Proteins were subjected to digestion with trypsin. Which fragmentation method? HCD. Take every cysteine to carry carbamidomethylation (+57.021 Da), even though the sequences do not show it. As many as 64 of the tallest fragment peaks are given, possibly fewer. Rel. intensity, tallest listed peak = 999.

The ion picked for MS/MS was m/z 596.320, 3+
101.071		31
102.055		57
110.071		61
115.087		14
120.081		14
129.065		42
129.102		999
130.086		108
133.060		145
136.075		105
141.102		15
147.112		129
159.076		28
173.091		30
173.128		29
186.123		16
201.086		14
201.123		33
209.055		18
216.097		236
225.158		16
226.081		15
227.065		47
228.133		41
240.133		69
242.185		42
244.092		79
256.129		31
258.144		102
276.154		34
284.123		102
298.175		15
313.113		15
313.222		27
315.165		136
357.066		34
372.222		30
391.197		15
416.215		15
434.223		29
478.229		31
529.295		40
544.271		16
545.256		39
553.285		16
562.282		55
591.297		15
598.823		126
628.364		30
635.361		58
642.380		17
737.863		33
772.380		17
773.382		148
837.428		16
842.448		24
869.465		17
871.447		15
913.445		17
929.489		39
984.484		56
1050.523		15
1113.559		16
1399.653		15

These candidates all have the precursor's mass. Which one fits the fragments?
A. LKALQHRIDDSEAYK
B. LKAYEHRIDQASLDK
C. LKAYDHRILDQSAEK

LKAYDHRILDQSAEK, choice C.

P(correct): 0.99
Explained peaks:
101.07 imm(Q)
102.06 imm(E)
110.07 imm(H)
129.10 y1-H2O
130.09 y1-NH3
136.08 imm(Y)
147.11 y1
225.16 b2-NH3
242.19 b2
258.14 y2-H2O
276.15 y2
313.22 b3
416.22 y4-H2O
434.22 y4
478.23 int KAYD
544.27 y5-H2O
545.26 y5-NH3
562.28 y5
598.82 y10²⁺
737.86 y12²⁺
772.38 y7-H2O
773.38 y13²⁺
837.43 y14²⁺